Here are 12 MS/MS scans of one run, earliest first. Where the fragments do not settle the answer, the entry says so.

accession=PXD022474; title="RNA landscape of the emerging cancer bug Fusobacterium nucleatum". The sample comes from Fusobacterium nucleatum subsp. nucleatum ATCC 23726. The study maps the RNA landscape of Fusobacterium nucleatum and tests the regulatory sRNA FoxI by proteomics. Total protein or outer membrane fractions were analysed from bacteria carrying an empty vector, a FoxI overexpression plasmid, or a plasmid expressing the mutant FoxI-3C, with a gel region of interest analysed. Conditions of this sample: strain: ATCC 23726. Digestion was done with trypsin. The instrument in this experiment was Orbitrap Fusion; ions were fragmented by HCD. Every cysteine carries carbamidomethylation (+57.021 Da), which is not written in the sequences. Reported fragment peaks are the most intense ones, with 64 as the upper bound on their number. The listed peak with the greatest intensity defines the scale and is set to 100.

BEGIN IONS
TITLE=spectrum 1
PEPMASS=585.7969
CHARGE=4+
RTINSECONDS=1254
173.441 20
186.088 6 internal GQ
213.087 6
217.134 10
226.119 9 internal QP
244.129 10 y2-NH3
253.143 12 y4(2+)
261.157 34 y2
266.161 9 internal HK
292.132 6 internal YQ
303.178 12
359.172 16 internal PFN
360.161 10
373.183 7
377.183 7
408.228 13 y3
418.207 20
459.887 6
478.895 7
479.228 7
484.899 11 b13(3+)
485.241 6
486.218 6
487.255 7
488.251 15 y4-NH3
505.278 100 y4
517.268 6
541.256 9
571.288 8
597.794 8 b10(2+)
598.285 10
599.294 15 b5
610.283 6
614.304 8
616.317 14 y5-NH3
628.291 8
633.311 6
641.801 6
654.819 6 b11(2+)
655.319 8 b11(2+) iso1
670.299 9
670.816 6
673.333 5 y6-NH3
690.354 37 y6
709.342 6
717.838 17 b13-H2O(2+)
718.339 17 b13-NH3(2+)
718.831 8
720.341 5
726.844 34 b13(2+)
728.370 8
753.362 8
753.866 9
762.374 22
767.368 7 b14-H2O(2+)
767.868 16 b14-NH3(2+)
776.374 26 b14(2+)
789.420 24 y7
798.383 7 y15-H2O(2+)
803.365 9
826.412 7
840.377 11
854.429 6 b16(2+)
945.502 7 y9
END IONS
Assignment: LGYQHKW(ox)AGHNSGVVGQPFNK - about even, 60% / LGYQHKWAGH(ox)NSGVVGQPFNK - less likely, 5%
Too few site-determining ions to place the modification firmly.

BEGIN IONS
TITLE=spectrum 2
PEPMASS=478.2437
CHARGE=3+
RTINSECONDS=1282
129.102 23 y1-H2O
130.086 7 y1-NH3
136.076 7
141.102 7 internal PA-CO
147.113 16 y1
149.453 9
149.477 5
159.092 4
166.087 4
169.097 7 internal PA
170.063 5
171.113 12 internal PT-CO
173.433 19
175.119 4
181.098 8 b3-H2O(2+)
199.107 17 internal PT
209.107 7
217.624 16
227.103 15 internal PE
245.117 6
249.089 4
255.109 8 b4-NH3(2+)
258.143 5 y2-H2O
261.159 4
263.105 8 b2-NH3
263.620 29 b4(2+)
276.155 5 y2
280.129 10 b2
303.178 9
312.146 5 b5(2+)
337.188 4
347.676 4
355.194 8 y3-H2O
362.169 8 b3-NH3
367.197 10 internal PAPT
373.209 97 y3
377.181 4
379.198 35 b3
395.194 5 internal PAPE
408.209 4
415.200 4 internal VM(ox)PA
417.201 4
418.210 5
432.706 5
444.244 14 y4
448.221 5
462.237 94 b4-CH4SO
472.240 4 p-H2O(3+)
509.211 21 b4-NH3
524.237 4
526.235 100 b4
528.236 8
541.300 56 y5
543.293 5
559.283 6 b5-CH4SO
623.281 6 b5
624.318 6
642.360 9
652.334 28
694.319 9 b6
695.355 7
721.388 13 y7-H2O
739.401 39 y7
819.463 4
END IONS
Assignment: KEVM(ox)PAPTPAPEK plus a sodium ion in place of a proton (+21.982 Da), site not determined - highly likely, 90%

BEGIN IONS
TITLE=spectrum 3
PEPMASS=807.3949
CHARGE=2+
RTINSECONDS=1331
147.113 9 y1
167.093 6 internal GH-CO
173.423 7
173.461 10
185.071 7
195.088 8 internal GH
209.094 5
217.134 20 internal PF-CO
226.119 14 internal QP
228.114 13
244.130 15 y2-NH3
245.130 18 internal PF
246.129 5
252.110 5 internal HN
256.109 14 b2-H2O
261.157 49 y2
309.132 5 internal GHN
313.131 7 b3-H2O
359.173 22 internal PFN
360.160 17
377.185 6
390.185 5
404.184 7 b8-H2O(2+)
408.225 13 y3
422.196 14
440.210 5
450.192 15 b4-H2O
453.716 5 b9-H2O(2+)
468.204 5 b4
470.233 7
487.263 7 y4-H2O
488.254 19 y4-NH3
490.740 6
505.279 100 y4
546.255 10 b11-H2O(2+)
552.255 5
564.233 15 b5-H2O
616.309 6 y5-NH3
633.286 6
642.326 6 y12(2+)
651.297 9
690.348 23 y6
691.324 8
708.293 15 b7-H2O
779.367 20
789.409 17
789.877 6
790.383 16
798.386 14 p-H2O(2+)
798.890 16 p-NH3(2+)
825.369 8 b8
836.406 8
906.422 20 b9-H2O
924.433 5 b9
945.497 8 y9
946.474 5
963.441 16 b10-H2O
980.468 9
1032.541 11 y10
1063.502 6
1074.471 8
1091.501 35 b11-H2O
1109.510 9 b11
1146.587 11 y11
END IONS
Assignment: W(ox)AGHNSGVVGQPFNK - more likely than not, 70%

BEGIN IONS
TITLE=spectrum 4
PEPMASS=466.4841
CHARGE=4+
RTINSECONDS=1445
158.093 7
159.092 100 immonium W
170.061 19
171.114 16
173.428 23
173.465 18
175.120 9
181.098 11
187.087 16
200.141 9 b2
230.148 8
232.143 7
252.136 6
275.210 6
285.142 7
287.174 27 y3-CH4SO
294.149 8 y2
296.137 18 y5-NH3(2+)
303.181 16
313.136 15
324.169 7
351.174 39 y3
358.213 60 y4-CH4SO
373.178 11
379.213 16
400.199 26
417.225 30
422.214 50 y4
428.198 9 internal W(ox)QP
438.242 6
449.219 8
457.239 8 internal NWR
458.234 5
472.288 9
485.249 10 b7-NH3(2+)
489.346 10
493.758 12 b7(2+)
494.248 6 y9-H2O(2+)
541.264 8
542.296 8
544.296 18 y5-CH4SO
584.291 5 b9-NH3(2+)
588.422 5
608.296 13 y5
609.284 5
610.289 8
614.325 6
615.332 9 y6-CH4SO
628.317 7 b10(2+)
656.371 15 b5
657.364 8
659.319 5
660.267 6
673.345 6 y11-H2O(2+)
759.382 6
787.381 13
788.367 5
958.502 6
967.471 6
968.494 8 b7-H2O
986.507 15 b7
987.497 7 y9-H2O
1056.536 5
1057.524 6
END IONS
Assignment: AKNWRW(ox)QPTAWAGM(ox)K - more likely than not, 65% / AKNW(ox)RWQPTAWAGM(ox)K - less likely, 10%
Too few site-determining ions to place the modification firmly.

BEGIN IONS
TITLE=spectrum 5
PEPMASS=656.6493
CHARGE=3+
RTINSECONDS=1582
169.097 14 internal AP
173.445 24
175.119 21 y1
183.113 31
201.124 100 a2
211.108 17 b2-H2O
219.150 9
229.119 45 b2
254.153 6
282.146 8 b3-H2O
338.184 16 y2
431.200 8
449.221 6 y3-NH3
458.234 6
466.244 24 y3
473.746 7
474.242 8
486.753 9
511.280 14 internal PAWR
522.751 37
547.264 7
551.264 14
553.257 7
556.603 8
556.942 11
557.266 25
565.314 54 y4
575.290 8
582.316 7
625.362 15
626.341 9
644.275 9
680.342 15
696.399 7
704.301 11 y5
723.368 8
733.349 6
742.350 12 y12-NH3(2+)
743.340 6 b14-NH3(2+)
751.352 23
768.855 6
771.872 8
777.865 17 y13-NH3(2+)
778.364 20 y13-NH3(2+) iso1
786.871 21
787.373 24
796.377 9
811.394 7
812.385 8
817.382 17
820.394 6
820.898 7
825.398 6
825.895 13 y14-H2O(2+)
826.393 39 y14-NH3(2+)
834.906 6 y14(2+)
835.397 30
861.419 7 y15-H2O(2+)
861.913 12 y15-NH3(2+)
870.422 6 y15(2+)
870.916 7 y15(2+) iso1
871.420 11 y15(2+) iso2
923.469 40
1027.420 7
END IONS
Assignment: EVAPAWRPNGSVDVQYR plus an aluminium ion in place of three protons (+23.958 Da), site not determined - about even, 40%

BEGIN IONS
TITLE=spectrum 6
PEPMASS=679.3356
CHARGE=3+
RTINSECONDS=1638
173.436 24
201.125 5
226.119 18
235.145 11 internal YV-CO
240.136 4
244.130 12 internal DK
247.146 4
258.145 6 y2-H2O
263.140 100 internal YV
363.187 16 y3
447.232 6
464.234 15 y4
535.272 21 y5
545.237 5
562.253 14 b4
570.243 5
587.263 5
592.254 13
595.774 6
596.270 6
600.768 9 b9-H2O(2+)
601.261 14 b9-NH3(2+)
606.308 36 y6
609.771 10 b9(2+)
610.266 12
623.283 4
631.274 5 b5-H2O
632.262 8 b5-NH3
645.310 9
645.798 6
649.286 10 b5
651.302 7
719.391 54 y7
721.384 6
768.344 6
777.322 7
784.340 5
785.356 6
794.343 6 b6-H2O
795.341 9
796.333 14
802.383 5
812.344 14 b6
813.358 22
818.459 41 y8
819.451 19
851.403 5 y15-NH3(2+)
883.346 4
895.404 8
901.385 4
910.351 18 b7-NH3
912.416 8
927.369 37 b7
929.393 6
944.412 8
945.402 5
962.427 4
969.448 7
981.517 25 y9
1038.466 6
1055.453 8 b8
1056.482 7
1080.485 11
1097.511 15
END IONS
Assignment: (+26)-KYEDSYDKYVLAATSEK - highly likely, 85%

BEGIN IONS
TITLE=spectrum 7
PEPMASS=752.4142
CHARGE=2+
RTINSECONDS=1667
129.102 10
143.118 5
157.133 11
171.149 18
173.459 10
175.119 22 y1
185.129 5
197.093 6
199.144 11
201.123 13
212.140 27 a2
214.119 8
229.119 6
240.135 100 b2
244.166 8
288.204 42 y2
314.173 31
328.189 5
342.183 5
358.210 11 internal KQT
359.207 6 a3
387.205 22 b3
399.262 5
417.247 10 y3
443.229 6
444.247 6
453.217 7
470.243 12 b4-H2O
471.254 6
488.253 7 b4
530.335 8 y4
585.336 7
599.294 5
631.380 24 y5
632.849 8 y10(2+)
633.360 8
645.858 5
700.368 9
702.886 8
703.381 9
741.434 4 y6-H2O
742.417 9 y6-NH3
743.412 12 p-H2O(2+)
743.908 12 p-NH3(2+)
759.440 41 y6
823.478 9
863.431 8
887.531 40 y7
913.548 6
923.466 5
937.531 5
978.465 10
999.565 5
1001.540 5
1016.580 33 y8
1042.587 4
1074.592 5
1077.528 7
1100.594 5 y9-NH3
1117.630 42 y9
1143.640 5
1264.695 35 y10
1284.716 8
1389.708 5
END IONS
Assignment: (+26)-VNFTEKQTLEIR - highly likely, 85%

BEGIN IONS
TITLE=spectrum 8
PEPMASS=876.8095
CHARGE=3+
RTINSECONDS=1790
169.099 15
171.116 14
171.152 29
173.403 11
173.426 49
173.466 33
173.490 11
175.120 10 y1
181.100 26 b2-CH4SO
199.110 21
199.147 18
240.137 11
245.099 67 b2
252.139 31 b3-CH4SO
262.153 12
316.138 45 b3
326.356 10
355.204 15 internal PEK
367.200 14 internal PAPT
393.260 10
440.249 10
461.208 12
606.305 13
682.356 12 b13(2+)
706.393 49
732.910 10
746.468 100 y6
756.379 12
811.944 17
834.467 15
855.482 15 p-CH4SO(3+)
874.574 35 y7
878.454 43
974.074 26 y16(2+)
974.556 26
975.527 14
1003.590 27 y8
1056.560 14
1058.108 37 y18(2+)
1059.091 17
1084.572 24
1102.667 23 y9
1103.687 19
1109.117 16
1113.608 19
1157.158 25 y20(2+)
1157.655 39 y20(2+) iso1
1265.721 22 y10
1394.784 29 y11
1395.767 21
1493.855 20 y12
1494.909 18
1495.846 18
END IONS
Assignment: M(ox)PAPTPAPEKVVEYVEKPVIVYR - highly likely, 85% / MP(ox)APTPAPEKVVEYVEKPVIVYR - less likely, 5%
Too few site-determining ions to place the modification firmly.
Peptide ends: one end was not made by the enzyme

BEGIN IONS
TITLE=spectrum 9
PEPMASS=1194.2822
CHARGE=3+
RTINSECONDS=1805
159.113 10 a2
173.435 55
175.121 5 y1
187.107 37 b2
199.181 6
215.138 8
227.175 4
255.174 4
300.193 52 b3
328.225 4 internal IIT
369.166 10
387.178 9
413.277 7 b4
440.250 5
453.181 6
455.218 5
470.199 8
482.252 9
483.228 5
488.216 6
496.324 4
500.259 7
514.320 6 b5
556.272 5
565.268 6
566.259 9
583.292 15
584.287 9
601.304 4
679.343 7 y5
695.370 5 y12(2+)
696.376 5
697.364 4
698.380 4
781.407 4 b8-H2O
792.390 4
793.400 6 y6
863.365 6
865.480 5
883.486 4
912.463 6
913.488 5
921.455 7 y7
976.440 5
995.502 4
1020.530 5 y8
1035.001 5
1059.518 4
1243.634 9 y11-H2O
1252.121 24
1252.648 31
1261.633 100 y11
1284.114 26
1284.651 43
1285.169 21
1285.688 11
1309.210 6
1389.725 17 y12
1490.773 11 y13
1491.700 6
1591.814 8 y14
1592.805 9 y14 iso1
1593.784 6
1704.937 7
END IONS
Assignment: SVIITGNNTIPTSTIM(ox)SELTTKPGSVQNYNNLR at M+1 - more likely than not, 65% / SVIITGNN(deam)TIPTSTIM(ox)SELTTKPGSVQNYNNLR - less likely, 15% / SVIITGN(deam)NTIPTSTIM(ox)SELTTKPGSVQNYNNLR - less likely, 10%
A deamidated peptide is hard to tell from a heavier isotope of the unmodified one.

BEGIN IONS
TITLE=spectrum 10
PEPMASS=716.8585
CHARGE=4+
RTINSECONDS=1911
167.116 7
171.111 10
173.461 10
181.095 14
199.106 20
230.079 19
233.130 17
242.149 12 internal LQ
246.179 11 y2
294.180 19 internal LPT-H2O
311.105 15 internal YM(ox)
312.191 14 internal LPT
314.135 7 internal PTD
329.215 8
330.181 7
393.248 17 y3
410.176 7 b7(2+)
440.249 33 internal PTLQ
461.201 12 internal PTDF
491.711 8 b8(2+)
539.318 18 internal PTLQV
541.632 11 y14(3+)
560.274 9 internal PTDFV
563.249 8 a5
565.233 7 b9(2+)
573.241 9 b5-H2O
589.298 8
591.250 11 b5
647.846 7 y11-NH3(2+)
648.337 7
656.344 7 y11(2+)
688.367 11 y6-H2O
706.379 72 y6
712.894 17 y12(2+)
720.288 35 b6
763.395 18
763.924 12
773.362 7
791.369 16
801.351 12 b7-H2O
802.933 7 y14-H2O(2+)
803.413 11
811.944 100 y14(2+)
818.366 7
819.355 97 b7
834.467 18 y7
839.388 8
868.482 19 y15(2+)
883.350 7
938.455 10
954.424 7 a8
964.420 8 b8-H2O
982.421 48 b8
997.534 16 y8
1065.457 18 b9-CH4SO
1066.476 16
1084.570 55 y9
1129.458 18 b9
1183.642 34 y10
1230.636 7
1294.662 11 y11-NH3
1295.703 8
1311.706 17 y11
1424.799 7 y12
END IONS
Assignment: DSN(-nh3)KYEVYM(ox)LPTLQVSYKPTDFVK - more likely than not, 70%

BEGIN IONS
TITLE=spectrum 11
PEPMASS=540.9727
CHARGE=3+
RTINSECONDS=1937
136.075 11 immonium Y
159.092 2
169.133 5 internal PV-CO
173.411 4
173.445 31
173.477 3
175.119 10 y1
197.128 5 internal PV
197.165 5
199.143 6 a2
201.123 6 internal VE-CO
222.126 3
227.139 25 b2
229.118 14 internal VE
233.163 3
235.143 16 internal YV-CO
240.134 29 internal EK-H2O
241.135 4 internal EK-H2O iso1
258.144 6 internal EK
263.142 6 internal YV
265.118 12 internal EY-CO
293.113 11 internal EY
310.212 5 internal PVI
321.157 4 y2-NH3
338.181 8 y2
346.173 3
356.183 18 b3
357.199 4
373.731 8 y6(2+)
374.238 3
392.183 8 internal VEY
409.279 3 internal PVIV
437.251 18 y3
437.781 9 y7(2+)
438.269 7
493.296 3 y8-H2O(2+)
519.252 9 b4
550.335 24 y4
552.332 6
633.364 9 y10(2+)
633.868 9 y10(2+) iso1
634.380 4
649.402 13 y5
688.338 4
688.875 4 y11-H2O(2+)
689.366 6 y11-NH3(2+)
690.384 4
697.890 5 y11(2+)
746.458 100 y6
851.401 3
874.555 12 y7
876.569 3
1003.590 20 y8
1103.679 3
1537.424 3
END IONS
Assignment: (fo)-VVEYVEKPVIVYR - highly likely, 85%

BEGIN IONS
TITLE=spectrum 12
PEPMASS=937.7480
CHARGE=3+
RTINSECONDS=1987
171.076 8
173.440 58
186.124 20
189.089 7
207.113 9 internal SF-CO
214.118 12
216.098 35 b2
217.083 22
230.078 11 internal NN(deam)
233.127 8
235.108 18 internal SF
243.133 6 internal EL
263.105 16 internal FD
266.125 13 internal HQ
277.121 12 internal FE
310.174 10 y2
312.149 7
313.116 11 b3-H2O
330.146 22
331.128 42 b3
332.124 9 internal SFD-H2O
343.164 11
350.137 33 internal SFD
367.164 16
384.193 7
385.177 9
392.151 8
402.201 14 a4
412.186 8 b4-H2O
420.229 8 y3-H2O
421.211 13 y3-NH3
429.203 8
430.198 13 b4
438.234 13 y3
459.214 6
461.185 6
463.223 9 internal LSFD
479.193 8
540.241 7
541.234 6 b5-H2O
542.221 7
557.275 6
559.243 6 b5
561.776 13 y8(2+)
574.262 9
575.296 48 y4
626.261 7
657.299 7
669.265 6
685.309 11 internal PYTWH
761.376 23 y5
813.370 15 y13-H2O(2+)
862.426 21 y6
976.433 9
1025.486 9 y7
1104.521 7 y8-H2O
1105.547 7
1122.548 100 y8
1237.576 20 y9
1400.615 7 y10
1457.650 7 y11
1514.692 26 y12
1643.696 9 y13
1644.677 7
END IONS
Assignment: TNN(deam)VELSFDFEGGYDPYTWHQYK - about even, 50% / TN(deam)NVELSFDFEGGYDPYTWHQYK - about even, 45%
Too few site-determining ions to place the modification firmly.